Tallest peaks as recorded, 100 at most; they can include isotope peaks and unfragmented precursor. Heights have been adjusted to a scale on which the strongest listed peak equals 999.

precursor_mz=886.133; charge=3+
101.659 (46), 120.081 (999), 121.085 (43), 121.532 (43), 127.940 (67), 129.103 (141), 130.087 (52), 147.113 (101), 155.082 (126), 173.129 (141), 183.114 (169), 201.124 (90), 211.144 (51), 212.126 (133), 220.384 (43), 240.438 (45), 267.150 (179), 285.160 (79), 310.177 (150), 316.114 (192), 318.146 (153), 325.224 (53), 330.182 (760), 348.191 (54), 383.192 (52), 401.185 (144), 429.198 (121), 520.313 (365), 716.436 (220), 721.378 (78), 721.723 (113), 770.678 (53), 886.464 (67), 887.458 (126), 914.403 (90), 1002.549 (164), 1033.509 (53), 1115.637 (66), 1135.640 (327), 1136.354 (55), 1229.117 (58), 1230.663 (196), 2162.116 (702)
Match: VTFFPGYTYGQFIGAYKPVPIYK
How sure: fairly high
Calculated mass: 2655.3777 Da
Matched intensity: 68%
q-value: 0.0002
Protein match: Type II restriction enzyme BsuMI component YdiS (ydiS, O34885)
Protein positions: 66-88
Organism: Bacillus subtilis
Stretches of unproven order: V1-T2, P5-I13, G14-K17, P18-V19, P20-I21
Peak identities: 120.081 immonium F, 121.085 immonium F iso1, 129.103 y1-H2O, 130.087 y1-NH3, 147.113 y1, 155.082 PG internal, 173.129 a2, 183.114 b2-H2O, 201.124 b2, 211.144 PI internal, 310.177 y2, 318.146 PGY internal, 325.224 KPV internal, 330.182 b3-H2O, 348.191 b3, 520.313 y4, 716.436 y6, 1135.640 y10, 2162.116 y19

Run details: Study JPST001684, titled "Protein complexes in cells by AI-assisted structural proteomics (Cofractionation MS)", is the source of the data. Sample from Bacillus subtilis subsp. subtilis str. 168. The sample: strain: 168. Digestion of the proteins employed trypsin. The peptides were measured on Q Exactive.